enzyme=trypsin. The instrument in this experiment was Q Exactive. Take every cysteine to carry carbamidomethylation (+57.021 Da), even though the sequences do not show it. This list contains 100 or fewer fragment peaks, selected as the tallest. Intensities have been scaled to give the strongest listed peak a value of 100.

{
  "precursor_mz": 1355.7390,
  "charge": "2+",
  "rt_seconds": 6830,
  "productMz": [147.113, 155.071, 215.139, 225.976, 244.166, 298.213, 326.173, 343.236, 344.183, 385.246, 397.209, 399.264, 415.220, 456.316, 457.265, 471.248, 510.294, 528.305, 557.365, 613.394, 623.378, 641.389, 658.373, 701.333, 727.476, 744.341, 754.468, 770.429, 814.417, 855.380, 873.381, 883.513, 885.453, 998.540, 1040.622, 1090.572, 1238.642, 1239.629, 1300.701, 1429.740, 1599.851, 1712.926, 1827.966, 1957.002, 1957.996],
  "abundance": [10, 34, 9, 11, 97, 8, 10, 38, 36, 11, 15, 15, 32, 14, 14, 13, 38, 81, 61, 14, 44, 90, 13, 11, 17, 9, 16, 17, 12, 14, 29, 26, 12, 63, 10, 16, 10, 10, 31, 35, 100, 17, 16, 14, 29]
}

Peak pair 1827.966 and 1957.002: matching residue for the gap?
The peaks are 129.036 apart, matching glutamate (E) with residue mass 129.043.

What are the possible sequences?
LAITELLEDIGLEDEDTIAVTLVPK (99%)

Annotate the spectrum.
| m/z | ion |
|---|---|
| 1599.85 | y15 |
| 244.17 | y2 |
| 641.39 | b6 |
| 528.31 | b5 |
| 998.54 | b9 |
| 557.37 | y5 |
| 623.38 | b6-18 |
| 343.24 | y3 |
| 510.29 | b5-18 |
| 344.18 | internal ITE |
| 1429.74 | y13 |
| 415.22 | internal AITE |
| 1300.70 | y12 |
| 1958.00 | y18 isotope |
| 883.51 | b8 |
| 727.48 | y7 |
| 1712.93 | y16 |
| 1827.97 | y17 |
| 754.47 | b7 |
| 399.26 | b4 |
| 613.39 | a6 |
| 457.27 | internal ITEL |
| 1957.00 | y18 |
| 456.32 | y4 |
| 471.25 | internal LLED |
| 385.25 | internal TIAV |
| 326.17 | internal ITE-18 |
| 147.11 | y1 |
| 215.14 | internal IT |
| 298.21 | b3 |

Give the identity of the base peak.
m/z 1599.851, ion y15, the last 15 residues (GLEDEDTIAVTLVPK), charge 1+.

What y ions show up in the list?
y1, y2, y3, y4, y5, y7, y12, y13, y15, y16, y17 and y18.

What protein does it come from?
Polyphenol oxidase A, chloroplastic (Q08303), residues 553 to 577 (other genes whose proteins hold it: 8).

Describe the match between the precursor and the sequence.
The calculated m/z is 1355.7361, so the error is +2.2 ppm.